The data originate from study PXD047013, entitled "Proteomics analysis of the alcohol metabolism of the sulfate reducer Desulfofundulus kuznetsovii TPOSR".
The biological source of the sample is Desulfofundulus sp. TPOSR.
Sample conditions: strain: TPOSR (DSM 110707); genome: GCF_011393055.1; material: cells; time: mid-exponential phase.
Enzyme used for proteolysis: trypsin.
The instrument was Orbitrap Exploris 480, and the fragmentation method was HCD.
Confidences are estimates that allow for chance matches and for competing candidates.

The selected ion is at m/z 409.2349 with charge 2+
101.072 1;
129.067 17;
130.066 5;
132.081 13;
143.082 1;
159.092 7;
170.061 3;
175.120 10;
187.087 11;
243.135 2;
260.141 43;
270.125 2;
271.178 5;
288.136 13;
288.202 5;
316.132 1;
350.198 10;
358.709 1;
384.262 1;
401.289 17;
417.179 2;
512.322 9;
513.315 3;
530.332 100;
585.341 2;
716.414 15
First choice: VGMEILR
How sure: favoured, 80%
Not ruled out: AMVDLLR (outside chance, 15%)
Neutral mass: 816.455 Da
Labelled peaks, assuming the first:
m/z 175.120: y1
m/z 243.135: int EI
m/z 260.141: a3
m/z 270.125: b3-18
m/z 271.178: y2-17
m/z 288.136: b3
m/z 288.202: y2
m/z 384.262: y3-17
m/z 401.289: y3
m/z 417.179: b4
m/z 512.322: y4-18
m/z 530.332: y4